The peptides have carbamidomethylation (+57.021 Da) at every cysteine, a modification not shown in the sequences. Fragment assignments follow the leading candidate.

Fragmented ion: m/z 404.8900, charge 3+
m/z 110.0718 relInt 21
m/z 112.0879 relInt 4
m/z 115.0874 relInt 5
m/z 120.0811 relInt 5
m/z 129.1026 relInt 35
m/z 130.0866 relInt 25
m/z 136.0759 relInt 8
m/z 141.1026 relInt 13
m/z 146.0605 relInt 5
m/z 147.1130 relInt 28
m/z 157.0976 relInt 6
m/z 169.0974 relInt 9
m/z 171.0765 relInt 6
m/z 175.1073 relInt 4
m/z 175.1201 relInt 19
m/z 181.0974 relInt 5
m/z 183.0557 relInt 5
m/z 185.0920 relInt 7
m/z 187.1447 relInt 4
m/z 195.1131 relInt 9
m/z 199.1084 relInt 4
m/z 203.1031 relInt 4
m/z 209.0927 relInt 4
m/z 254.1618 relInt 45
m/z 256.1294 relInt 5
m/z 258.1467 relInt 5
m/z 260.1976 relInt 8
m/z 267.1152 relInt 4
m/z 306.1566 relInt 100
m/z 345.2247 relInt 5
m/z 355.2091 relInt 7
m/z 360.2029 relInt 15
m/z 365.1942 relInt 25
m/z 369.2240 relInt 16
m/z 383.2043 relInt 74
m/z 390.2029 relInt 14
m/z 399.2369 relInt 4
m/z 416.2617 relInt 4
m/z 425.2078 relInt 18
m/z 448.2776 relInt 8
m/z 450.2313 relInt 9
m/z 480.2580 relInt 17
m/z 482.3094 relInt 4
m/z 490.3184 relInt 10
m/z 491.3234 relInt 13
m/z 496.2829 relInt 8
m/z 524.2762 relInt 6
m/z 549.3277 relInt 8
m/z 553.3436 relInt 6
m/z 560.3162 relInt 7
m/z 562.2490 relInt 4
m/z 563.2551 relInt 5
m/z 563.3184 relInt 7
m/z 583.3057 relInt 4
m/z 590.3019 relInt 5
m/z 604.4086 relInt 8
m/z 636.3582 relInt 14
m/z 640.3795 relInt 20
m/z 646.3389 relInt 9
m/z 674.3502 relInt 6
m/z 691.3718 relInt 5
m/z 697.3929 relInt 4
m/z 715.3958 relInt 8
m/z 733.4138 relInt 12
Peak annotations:
| m/z | ion |
|---|---|
| 112.0879 | Imm-R-NH3 |
| 129.1026 | y_1-H2O+ |
| 130.0866 | y_1-NH3+ |
| 147.1130 | y_1+ |
| 254.1618 | b_2+ |
| 260.1976 | y_2+ |
| 355.2091 | a_3+ |
| 365.1942 | b_3-H2O+ |
| 383.2043 | b_3+ |
| 448.2776 | y_4+ |
| 480.2580 | b_4+ |
| 549.3277 | y_5+ |
| 636.3582 | y_6+ |
| 646.3389 | b_6-H2O+ |
| 715.3958 | y_7-H2O+ |
| 733.4138 | y_7+ |
Suggested sequence: RPEPPSTSTLK
Estimated probability: 99%
Lower-ranked matches: none close
Formula: C52H89N15O18; Error: -2.3 ppm; Intensity explained: 41%; Cleavages seen: 8 of 10; From protein: E3 ubiquitin-protein ligase RAD18 (RAD18, Q9NS91); Position in protein: 187-197; Species: Homo sapiens; Observed mass: 1211.648 Da; Residues whose order the peaks leave open: R1-P2, S8-T9

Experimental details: The sample originates from Homo sapiens. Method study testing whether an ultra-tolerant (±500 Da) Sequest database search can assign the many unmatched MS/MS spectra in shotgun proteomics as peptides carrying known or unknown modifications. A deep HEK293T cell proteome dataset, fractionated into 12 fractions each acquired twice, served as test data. Conditions of this sample: strain: HEK293T; material: cells; method: Q Exactive, data-dependent MS/MS. The digest was prepared with trypsin. Fragmentation mode: HCD.